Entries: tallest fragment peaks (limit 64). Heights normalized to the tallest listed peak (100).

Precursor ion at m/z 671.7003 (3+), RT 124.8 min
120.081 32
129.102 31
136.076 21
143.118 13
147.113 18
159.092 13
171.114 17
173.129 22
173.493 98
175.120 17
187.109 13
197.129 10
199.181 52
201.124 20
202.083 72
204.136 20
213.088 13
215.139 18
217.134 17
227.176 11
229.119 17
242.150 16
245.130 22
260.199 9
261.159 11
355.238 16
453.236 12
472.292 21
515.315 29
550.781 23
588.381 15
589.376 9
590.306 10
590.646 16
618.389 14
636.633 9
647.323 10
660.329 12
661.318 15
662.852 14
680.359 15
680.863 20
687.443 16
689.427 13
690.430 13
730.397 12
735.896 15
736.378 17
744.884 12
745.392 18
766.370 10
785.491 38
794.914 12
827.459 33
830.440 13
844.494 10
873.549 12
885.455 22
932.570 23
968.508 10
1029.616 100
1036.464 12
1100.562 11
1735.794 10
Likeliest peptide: LLQAVENGDAEK(cm)VASLLGK
How sure: 75%
Ions assigned:
129.10 y1-H2O
147.11 y1
187.11 y2-NH3
199.18 a2
204.14 y2
227.18 b2
355.24 b3
588.38 y6
680.36 y13++
680.86 y13++ isotope
687.44 y7
736.38 y14-NH3++
744.88 y14++
745.39 y14++ isotope
873.55 y8
885.46 y17-NH3++

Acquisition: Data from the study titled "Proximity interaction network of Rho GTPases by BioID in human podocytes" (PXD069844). The sample under study is from Homo sapiens. BioID proximity labelling in immortalized human podocytes with BirA-tagged RhoA, Rac1 and Cdc42 baits. Baits cover wild-type, nucleotide-free and constitutively active forms to map interactors of each nucleotide state. Sample details: material: immortalized podocytes, streptavidin pulldown; treatment: BioID bait Rac1; genotype: wild type. The proteins underwent trypsin digestion. The mass spectrometer was Orbitrap Fusion.